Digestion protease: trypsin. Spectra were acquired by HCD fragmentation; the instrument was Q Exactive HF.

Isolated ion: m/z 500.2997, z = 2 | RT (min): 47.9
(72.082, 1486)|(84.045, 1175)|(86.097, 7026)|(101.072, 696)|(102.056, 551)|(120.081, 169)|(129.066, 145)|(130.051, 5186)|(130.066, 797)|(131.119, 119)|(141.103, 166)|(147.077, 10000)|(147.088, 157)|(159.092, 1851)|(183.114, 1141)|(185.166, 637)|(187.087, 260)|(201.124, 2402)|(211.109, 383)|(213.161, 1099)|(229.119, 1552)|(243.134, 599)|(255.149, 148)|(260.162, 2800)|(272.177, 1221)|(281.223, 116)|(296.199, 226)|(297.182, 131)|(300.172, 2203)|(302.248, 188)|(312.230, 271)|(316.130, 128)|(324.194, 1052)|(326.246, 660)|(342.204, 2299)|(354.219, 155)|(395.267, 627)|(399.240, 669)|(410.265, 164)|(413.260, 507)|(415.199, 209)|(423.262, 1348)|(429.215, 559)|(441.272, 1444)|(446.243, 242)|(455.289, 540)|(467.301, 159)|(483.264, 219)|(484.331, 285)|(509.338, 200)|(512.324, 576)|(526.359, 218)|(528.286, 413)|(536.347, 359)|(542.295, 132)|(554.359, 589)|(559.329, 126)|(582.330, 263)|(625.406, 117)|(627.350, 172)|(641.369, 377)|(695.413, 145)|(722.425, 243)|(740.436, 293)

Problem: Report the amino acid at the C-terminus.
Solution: Glutamine, symbol Q.

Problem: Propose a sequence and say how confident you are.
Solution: {"EVLVLWLQ": 0.99}

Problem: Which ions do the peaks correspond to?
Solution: 72.082 is V immonium, 84.045 is E-H2O immonium, 86.097 is L/I immonium, 101.072 is Q immonium, 102.056 is a(1), 129.066 is y(1)-H2O, 130.051 is y(1)-NH3, 147.077 is y(1), 159.092 is W immonium, 185.166 is int. VL-CO, 201.124 is a(2), 211.109 is b(2)-H2O, 213.161 is int. VL, 229.119 is b(2), 243.134 is y(2)-NH3, 260.162 is y(2), 272.177 is int. LW-CO, 300.172 is int. LW, 312.230 is int. VLV, 324.194 is b(3)-H2O, 326.246 is int. LVL, 342.204 is b(3), 399.240 is int. VLW, 413.260 is int. LWL, 423.262 is b(4)-H2O, 429.215 is y(3)-NH3, 441.272 is b(4), 446.243 is y(3), 512.324 is int. LVLW, 526.359 is a(5), 536.347 is b(5)-H2O, 542.295 is y(4)-NH3, 554.359 is b(5), 559.329 is y(4), 641.369 is y(5)-NH3, 722.425 is b(6)-H2O, 740.436 is b(6)